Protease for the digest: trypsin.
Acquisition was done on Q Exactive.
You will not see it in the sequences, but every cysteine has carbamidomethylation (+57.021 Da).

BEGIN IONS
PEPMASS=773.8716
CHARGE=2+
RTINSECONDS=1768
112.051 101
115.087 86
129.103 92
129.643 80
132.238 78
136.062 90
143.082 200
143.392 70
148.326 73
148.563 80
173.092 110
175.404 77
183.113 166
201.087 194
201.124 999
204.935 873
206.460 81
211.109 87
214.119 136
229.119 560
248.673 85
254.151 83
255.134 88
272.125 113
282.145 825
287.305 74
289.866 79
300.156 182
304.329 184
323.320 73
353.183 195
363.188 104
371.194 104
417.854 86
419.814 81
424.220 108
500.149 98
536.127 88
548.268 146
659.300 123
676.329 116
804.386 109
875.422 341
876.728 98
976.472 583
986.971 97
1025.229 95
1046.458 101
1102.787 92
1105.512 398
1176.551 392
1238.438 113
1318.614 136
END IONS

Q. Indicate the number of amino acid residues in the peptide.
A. The peptide has 15 residues.

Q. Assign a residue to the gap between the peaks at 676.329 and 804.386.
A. For a gap of 128.057, the match is glutamine (Q), with residue mass 128.059.

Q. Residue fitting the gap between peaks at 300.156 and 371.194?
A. The gap comes to 71.038. The residue that fits is alanine (A), residue mass 71.037.

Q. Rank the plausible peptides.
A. EVAAAETAQQNASEK
Confidence: 0.99

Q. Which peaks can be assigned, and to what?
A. 363.188 = y3, 548.268 = y5, 676.329 = y6, 804.386 = y7, 875.422 = y8, 976.472 = y9, 1105.512 = y10, 1176.551 = y11, 1318.614 = y13, 229.119 = b2, 300.156 = b3, 371.194 = b4, 129.103 = y1-H2O, 659.300 = y6-NH3, 211.109 = b2-H2O, 282.145 = b3-H2O, 353.183 = b4-H2O, 424.220 = b5-H2O, 201.124 = a2, 115.087 = AA-CO internal, 143.082 = AA internal, 173.092 = TA internal, 201.087 = AE internal, 214.119 = AAA internal, 272.125 = AAE internal

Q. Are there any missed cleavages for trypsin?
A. None were missed.

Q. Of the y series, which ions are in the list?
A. y3, y5, y6, y7, y8, y9, y10, y11 and y13.

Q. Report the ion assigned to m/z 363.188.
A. That's y3 at m/z 363.188, in other words the last 3 residues (SEK), charge 1+.